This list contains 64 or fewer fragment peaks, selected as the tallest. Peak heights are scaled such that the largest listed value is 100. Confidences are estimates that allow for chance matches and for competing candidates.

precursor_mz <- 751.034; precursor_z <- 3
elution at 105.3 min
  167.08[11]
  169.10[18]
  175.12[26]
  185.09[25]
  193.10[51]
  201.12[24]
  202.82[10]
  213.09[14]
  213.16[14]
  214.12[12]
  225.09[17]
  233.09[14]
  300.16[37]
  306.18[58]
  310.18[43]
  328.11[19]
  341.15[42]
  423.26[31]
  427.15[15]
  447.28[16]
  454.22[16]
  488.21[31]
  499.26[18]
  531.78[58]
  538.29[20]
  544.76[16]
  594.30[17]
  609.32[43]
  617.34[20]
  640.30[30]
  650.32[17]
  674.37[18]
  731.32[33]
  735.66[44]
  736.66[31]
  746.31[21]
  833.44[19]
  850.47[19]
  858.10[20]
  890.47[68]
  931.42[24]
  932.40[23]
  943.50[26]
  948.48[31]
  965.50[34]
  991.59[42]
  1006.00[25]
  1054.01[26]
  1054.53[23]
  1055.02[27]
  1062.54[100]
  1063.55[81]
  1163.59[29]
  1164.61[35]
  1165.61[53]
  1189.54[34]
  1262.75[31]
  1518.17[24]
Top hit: SPD[Carbamidomethyl]DPSRYITPDQLADLYK
Reliability: 25%
Alternatives: SPDD[Carbamidomethyl]PSRYITPDQLADLYK [25%]; [Carbamidomethyl]-SPDDPSRYITPDQLADLYK [20%]; something unlisted [30%]
Precursor neutral mass: 2250.080 Da
Explained peaks (first sequence): y2 (310.18) | y3 (423.26) | y4 (538.29) | y5 (609.32) | y7 (850.47) | y8 (965.50) | y9 (1062.54) | y9^2 (531.78) | y10 (1163.59) | y15^2 (890.47) | b2 (185.09) | b8^2 (488.21) | b9^2 (544.76) | b10 (1189.54) | y7-NH3 (833.44) | y8-NH3 (948.48) | b2-H2O (167.08) | internal LAD (300.16) | internal PDQ (341.15) | internal PSRYI (617.34)

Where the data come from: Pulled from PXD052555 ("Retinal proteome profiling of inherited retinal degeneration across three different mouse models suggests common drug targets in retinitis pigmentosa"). Sample origin: Mus musculus. Sample conditions: material: retina; genotype: Pde6b rd10 homozygous; health: retinitis pigmentosa model; time: postnatal day 38; setting: dark rearing to postnatal day 28, then cyclic light rearing for 9 days; sex: female. The enzyme used for digestion was trypsin. Fragmentation by HCD; spectra measured on Q Exactive.